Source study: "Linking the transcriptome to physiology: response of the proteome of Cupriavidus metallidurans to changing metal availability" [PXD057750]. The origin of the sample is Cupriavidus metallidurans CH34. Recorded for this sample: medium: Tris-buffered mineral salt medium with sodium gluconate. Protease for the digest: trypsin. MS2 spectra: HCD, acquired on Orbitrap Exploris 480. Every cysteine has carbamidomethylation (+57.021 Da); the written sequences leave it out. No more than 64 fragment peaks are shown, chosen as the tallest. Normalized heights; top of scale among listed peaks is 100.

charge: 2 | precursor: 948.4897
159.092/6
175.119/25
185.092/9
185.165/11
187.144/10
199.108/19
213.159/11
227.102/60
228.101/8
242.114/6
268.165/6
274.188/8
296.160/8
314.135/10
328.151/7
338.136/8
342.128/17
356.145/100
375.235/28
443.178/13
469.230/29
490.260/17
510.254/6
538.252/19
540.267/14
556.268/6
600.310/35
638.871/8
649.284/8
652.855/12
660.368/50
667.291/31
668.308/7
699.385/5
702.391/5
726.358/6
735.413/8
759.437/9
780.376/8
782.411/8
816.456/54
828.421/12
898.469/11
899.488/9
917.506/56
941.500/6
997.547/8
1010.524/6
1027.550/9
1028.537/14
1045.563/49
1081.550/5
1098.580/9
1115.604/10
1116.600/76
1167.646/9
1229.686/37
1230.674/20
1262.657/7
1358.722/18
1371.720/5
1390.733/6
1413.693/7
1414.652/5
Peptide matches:
1. [Gln->pyro-Glu]-QLSPEELAQTGVGLDTVR (0.99)
Modifications: cyclisation to pyroglutamate on the N-terminus; Elemental formula: C81H134N22O30; Error: +0.6 ppm; Explained intensity: 72%; Bonds covered: 12 of 17; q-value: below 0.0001; Protein match: O-acetylhomoserine/O-acetylserine sulfhydrylase (metY, Q1LEF8); Residues: 392-409; Order taken from the database: Q1-E5, G13-L14
Peak annotations: 175.119 (y1+), 274.188 (y2+), 375.235 (y3+), 490.260 (y4+), 660.368 (y6+), 759.437 (y7+), 816.456 (y8+), 917.506 (y9+), 1045.563 (y10+), 1116.600 (y11+), 1229.686 (y12+), 1358.722 (y13+), 538.252 (b5+), 667.291 (b6+), 780.376 (b7+), 899.488 (y9-H2O+), 1027.550 (y10-H2O+), 1028.537 (y10-NH3+), 1098.580 (y11-H2O+), 649.284 (b6-H2O+), 510.254 (a5+), 185.092 (int. SP), 199.108 (int. PE-CO), 227.102 (int. PE), 314.135 (int. SPE), 338.136 (int. PEE-H2O), 356.145 (int. PEE), 443.178 (int. SPEE), 469.230 (int. PEEL), 540.267 (int. PEELA)